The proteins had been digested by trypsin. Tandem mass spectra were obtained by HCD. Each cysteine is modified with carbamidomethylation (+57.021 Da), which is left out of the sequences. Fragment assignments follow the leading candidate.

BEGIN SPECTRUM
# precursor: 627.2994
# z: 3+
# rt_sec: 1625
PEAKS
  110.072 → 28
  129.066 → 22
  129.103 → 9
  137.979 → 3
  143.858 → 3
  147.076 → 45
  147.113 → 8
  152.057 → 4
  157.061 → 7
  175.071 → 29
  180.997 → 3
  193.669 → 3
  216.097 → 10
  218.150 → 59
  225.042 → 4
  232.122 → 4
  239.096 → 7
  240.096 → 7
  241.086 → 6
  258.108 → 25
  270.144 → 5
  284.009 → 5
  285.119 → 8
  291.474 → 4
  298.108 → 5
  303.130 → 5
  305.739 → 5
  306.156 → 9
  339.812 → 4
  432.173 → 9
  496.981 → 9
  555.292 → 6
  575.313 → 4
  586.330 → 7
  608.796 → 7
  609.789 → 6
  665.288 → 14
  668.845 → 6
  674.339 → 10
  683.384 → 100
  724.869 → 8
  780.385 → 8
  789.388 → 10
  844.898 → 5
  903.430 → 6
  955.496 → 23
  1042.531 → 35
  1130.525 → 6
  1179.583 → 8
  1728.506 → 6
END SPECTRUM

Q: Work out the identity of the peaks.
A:
| m/z | ion |
|---|---|
| 147.113 | y1 +K |
| 218.150 | y2 +A |
| 586.330 | y5 +PRD |
| 683.384 | y6 +P |
| 955.496 | y9 +SGQ |
| 1042.531 | y10 +S |
| 1179.583 | y11 +H |
| 674.339 | y13 2+ +PA |
| 724.869 | y14 2+ +T |
| 789.388 | y15 2+ +E |
| 175.071 | b2 +SS |
| 303.130 | b3 +Q |
| 432.173 | b4 +E |
| 129.103 | y1-H2O |
| 780.385 | y15-H2O 2+ |
| 844.898 | y16-NH3 2+ |
| 157.061 | b2-H2O |
| 285.119 | b3-H2O |
| 147.076 | a2 |
| 216.097 | int SQ |
| 240.096 | int QE-H2O |
| 258.108 | int QE |
| 270.144 | int TPA |
| 306.156 | int PAH |
| 110.072 | imm. H |

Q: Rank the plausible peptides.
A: {"SSQETPAHSSGQPPRDAK": "almost certain"}

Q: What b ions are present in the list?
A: b2, b3 and b4.